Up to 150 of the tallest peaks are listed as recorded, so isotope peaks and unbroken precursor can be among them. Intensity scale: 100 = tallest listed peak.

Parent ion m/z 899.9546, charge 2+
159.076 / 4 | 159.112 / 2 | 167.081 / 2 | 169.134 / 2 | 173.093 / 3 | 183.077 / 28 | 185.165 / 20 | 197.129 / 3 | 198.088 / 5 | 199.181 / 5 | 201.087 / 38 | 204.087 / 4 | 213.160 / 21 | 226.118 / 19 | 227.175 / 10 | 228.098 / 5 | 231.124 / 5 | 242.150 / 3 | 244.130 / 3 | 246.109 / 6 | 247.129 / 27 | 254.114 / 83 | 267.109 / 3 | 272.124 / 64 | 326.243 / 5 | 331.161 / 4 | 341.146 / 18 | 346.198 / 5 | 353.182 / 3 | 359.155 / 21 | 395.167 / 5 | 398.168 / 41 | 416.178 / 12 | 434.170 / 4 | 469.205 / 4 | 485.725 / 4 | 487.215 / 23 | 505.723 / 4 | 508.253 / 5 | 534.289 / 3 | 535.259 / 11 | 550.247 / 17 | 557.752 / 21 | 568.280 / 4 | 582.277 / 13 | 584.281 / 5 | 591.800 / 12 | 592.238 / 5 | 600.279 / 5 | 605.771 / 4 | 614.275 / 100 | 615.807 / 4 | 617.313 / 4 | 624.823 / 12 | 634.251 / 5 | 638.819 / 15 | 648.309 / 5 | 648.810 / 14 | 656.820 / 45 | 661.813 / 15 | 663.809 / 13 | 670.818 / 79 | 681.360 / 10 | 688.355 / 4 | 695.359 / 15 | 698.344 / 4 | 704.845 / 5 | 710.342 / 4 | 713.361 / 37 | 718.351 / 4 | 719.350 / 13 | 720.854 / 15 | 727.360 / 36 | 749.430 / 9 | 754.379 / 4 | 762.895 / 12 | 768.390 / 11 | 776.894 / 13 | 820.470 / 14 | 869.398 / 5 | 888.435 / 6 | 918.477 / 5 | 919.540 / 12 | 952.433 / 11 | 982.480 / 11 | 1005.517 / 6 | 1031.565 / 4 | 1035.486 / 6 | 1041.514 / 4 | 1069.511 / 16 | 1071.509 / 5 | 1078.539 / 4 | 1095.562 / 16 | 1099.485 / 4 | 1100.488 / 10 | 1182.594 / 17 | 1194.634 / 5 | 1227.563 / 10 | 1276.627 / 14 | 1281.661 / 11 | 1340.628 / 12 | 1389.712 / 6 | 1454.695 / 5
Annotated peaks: b12^2+ 614.28; b3-H2O 254.11; b13^2+ 670.82; b3 272.12; b5-H2O 398.17; b2 201.09; b14^2+ 727.36; b2-H2O 183.08; y2 247.13; b6 487.22; LV internal 213.16; b4 359.16; LV-CO internal 185.17; b4-H2O 341.15; b11^2+ 550.25; b13-H2O^2+ 661.81; b13-CH4SO 1276.63; b15^2+ 776.89; b5 416.18; b13 1340.63; b10-H2O 952.43; IL internal 227.18; b11-CH4SO 1035.49; b14-CH4SO 1389.71; SAS internal 246.11; b7 634.25; ILV internal 326.24; SAS-H2O internal 228.10; HEQ internal 395.17; IL-CO internal 199.18; y3 346.20; HEQI internal 508.25; SA internal 159.08; b11 1099.49; b14-H2O^2+ 718.35; b10^2+ 485.73; b6-H2O 469.21; a4 331.16; a3 244.13; QI internal 242.15; HE internal 267.11; a2 173.09
Sequences that fit: {"(ac)-ASASGAM(ox)AKHEQILVLD": "high, 99%"}
Modifications: acetylation on the N-terminus and oxidation on M7; Molecular formula: C76H127N21O27S; Source protein: Vesicle-associated membrane protein-associated protein A (Vapa, Q9WV55); Residues: 2-18; Taxon: Mus musculus; Measured neutral mass: 1797.895 Da

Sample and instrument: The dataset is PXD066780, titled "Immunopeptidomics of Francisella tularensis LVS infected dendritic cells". No digest: the peptides were measured without adding a protease. Recorded on Q Exactive.